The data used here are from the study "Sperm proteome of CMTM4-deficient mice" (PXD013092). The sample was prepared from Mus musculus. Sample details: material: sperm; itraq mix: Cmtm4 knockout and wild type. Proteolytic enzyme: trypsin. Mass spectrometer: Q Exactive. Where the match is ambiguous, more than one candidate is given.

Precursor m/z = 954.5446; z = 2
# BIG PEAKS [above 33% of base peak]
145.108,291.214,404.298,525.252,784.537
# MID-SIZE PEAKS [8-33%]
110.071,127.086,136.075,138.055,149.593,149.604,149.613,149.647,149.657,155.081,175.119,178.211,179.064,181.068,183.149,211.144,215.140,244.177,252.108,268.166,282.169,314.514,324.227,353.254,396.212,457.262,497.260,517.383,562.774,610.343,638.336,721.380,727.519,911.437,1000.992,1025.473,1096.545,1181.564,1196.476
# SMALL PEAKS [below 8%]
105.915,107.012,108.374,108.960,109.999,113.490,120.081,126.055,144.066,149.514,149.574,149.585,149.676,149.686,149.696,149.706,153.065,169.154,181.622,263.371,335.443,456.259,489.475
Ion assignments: 291.214 = y1, 404.298 = y2, 517.383 = y3, 727.519 = y5, 784.537 = y6, 282.169 = b1, 396.212 = b2, 525.252 = b3, 638.336 = b4, 911.437 = b7, 1025.473 = b8, 562.774 = b9^2+, 1181.564 = b10, 721.380 = b5-H2O, 497.260 = a3, 610.343 = a4, 127.086 = internal GP-CO, 155.081 = internal GP, 183.149 = internal PL-CO, 211.144 = internal PL, 215.140 = internal LT, 268.166 = internal GPL, 324.227 = internal PLI, 110.071 = immonium H, 145.108 = cleaved tag
Match: (+144.10)-HNELTGDNVGPLILK(+144.10)
How sure: 99%
Mods: an iTRAQ 4-plex tag on the N-terminus and an iTRAQ 4-plex tag on K15 | Formula: C79[13C]6H142N22[15N]2O25 | Monoisotopic mass: 1907.0720 Da | Precursor mass error: +1.4 ppm | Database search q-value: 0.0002 | Protein: CDGSH iron-sulfur domain-containing protein 2 (Cisd2, Q9CQB5)